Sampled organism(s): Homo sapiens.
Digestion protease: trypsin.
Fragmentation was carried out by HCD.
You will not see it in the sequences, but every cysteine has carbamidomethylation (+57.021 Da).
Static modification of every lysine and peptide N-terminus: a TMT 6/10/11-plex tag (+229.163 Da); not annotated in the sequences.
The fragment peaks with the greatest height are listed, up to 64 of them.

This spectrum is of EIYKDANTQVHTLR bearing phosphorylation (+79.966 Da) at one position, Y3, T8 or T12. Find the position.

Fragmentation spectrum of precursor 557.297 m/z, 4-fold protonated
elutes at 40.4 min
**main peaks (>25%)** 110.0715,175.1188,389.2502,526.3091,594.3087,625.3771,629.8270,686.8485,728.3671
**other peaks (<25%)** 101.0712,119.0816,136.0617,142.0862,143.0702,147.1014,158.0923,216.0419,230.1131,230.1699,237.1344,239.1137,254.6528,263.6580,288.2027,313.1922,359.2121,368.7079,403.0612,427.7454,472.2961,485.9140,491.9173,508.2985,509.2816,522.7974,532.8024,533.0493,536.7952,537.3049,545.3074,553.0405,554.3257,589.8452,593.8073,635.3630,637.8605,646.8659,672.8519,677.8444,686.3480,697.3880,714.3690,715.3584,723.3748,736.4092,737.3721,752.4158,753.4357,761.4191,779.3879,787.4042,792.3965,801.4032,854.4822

Modification at Y3 explains b_5^2 at 594.3087, b_6^2 at 629.8270 and b_7^2 at 686.8485; modification at T8 does not. A fit to y_4 at 526.3091, b_5^2 at 594.3087 and b_7^2 at 686.8485 is obtained with Y3 and not with T12. The residue carrying it is Y3: EIY(ph)KDANTQVHTLR.

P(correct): 99%
Fragment ions: 175.1188 y_1 | 288.2027 y_2 | 389.2502 y_3 | 526.3091 y_4 | 263.6580 y_4^2 | 625.3771 y_5 | 313.1922 y_5^2 | 753.4357 y_6 | 854.4822 y_7 | 427.7454 y_7^2 | 359.2121 b_1 | 472.2961 b_2 | 536.7952 b_4^2 | 594.3087 b_5^2 | 629.8270 b_6^2 | 686.8485 b_7^2 | 737.3721 b_8^2 | 801.4032 b_9^2 | 158.0923 y_1-NH3 | 508.2985 y_4-H2O | 509.2816 y_4-NH3 | 254.6528 y_4-H2O^2 | 736.4092 y_6-NH3 | 368.7079 y_6-NH3^2 | 677.8444 b_7-H2O^2 | 728.3671 b_8-H2O^2 | 792.3965 b_9-H2O^2 | 532.8024 precursor-H3PO4^4 | 553.0405 precursor-NH3^4 | 230.1131 int. TQ | 237.1344 int. VH | 239.1137 int. HT | 101.0712 immonium Q | 110.0715 immonium H | 216.0419 immonium Y(ph) | 230.1699 tag ion | 533.0493 precursor-H3PO4^4 M+1